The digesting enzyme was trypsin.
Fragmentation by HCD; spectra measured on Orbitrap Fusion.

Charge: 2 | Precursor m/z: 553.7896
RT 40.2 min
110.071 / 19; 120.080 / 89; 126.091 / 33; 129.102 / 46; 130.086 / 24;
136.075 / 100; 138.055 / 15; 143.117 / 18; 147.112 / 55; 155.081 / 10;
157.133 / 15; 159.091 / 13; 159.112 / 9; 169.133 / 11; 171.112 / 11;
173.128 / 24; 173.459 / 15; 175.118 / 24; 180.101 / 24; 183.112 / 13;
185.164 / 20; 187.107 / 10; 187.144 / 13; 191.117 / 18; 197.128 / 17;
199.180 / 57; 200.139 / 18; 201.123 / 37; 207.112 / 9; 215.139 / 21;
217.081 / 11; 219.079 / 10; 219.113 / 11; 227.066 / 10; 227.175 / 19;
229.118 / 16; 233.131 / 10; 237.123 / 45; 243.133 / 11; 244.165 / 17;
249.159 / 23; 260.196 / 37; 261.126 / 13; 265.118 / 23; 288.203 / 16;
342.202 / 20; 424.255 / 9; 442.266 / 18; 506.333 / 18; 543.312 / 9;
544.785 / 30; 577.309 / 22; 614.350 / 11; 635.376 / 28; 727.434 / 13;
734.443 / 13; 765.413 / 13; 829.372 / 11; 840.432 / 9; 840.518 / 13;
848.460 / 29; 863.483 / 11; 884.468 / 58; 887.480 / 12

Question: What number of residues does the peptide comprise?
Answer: The peptide is 9 residues long.

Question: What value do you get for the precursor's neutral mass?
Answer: Subtract 1.00728 from the m/z and multiply the result by 2: 1105.565 Da.

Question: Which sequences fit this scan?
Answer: QDEVEFVIK
Confidence: 99%

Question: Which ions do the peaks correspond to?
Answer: y1 (147.112), y2 (260.196), y4 (506.333), y5 (635.376), y6 (734.443), y7 (863.483), y1-H2O (129.102), y1-NH3 (130.086), b2-NH3 (227.066), b7-H2O (829.372), parent-H2O^2+ (544.785), imm F (120.080)

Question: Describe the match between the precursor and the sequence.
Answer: -0.8 ppm, based on a calculated m/z of 553.7900.

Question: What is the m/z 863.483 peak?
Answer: m/z 863.483 is due to y7, that is, the last 7 residues (EVEFVIK), charge 1+.